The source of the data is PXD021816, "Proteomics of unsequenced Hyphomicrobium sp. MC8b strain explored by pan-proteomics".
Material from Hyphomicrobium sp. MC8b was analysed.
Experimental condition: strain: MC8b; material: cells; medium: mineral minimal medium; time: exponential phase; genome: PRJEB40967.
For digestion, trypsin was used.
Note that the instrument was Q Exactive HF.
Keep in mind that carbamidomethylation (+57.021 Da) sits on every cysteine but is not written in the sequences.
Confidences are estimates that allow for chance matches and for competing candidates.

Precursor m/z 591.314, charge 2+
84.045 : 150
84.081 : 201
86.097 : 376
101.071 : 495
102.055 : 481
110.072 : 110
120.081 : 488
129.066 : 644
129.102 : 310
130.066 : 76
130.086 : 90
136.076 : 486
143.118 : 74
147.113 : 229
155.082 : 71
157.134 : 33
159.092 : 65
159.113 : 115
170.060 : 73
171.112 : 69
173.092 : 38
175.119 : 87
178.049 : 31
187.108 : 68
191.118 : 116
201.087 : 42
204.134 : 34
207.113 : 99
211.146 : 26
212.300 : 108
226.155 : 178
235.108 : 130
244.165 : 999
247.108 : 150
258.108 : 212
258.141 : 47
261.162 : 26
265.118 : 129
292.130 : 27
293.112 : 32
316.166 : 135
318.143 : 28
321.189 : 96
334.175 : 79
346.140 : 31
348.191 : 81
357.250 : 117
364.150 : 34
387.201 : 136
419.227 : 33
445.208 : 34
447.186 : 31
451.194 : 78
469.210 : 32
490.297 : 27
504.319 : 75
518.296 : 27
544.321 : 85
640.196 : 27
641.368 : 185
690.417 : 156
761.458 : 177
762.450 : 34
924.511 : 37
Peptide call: GAEYAVSFLPK 99%
Formula: C56H84N12O16; Calculated mass: 1180.6128 Da; Intensity explained: 78%; Cleavages seen: 8 of 10; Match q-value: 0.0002; Order taken from the database: G1-A2, V6-S7
Fragment matches: Imm-E-H2O = 84.045; Imm-K-NH3 = 84.081; Imm-L/I = 86.097; a2 = 101.071; Imm-E = 102.055; Imm-F = 120.081; b2 = 129.066; y1-H2O = 129.102; y1-NH3 = 130.086; Imm-Y = 136.076; int. AV-CO = 143.118; y1 = 147.113; int. VS-CO = 159.113; int. AV = 171.112; int. AE-CO = 173.092; int. VS = 187.108; int. AE = 201.087; int. YA-CO = 207.113; int. LP = 211.146; y2-H2O = 226.155; int. YA = 235.108; y2 = 244.165; b3 = 258.108; int. FL = 261.162; int. EY-CO = 265.118; int. EY = 293.112; int. YAV = 334.175; int. AEY-H2O = 346.140; int. SFL = 348.191; y3 = 357.250; int. AEY = 364.150; y4 = 504.319; y6 = 690.417; y7 = 761.458; y8 = 924.511